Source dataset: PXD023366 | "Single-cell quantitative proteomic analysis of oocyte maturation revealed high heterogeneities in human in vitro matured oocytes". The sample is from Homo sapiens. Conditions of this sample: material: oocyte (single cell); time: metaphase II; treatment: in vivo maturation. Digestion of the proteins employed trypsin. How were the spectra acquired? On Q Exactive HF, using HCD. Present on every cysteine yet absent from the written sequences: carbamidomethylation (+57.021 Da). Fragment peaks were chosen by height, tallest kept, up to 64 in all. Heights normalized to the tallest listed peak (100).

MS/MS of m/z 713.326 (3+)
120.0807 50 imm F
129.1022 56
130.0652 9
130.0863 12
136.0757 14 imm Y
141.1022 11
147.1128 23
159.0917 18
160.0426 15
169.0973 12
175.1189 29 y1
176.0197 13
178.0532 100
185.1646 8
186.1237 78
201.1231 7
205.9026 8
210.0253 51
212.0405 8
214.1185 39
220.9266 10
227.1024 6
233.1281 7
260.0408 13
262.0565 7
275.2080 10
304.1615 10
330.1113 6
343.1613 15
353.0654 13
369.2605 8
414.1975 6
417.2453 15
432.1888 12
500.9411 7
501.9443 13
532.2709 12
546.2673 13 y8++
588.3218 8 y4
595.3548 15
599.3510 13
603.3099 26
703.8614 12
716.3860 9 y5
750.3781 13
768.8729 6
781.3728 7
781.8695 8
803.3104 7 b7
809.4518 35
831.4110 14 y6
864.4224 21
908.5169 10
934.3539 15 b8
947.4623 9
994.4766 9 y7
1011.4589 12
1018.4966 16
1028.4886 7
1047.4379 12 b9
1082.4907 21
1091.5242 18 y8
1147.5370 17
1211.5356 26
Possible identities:
1. FGCETHAMLPYDQYLHR - 99%
Mods: only the fixed ones | Formula: C95H136N26O27S2 | Bond coverage: 8 of 16 | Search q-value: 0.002 | Organism: Homo sapiens | Stretches of unproven order: F1-A7, Y14-H16